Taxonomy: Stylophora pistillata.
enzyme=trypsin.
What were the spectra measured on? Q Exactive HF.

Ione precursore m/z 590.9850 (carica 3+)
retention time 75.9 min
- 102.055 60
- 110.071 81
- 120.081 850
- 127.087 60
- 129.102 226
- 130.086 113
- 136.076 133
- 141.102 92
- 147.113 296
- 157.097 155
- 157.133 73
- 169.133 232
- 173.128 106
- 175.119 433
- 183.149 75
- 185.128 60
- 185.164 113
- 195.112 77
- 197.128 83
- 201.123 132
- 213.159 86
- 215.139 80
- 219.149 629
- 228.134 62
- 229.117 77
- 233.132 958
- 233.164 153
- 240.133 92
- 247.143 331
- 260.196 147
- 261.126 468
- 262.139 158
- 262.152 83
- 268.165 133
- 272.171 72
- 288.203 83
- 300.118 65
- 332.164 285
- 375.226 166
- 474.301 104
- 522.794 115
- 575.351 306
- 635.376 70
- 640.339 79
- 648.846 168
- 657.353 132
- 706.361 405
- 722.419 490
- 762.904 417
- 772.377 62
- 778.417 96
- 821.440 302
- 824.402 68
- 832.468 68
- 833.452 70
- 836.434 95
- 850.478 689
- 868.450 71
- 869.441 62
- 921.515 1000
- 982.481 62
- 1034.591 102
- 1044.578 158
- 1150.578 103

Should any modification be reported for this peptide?
Yes - deamidation on N10.

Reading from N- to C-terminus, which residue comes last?
Lysine (K).

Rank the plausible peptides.
VFIDSLRAPN[+0.9840]GGPAIDK, fairly high

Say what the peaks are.
imm. F 120.08, y1-H2O 129.10, y1-NH3 130.09, y1 147.11, a2 219.15, b2 247.14, y2 262.14, y3 375.23, y13++ 648.85, y7 657.35, y14++ 706.36, y15++ 762.90, y8 772.38, y16++ 836.43, y9 869.44

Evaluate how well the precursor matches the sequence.
The deviation from the calculated m/z of 590.9843 is +1.1 ppm.

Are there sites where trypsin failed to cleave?
Number missed: 1, directly after R7.

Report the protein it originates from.
Collagen alpha-4(VI) chain (Col6a4, A0A2B4S7W0), residues 4376 to 4392.

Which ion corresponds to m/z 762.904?
The annotation at m/z 762.904 is y15++, which stands for the last 15 residues (IDSLRAPNGGPAIDK), charge 2+.